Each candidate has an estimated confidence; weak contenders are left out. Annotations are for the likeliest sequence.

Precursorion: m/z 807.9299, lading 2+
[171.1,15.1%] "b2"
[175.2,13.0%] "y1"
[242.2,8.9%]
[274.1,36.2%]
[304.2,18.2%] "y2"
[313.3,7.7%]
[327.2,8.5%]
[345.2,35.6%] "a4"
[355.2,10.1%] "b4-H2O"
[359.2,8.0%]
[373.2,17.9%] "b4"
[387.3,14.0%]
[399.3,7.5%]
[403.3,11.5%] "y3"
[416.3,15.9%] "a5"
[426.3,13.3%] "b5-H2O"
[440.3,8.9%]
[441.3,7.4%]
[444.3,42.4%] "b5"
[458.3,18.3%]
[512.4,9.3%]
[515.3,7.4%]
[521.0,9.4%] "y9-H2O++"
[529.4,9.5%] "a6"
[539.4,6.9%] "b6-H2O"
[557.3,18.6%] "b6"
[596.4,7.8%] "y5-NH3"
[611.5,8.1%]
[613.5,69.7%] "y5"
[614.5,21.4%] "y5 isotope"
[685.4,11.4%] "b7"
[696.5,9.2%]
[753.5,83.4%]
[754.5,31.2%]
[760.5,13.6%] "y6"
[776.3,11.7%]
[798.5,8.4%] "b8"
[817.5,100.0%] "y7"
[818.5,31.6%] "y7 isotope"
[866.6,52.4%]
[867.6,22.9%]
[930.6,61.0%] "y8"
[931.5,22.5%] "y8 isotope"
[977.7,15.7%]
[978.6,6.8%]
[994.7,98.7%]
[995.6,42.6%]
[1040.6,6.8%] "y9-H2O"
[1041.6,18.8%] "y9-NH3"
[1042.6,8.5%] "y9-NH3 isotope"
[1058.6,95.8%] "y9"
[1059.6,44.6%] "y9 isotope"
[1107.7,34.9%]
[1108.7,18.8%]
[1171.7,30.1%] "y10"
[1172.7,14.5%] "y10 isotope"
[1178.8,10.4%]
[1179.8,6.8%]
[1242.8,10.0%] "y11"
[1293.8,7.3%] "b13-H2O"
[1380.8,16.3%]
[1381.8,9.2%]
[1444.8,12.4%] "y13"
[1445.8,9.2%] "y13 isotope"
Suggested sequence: AVSDAIQLGM[Oxidation]PLVER [99%]
Molecular formula: C69H119N19O23S
Calculated monoisotopic mass: 1613.8447 Da
Cleavages seen: 11 of 14

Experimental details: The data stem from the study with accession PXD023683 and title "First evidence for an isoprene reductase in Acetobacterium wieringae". The protein sample was treated with trypsin for digestion. Instrument: Orbitrap Fusion Lumos, HCD. Fragment masses are of low resolution, good to about 0.5 m/z.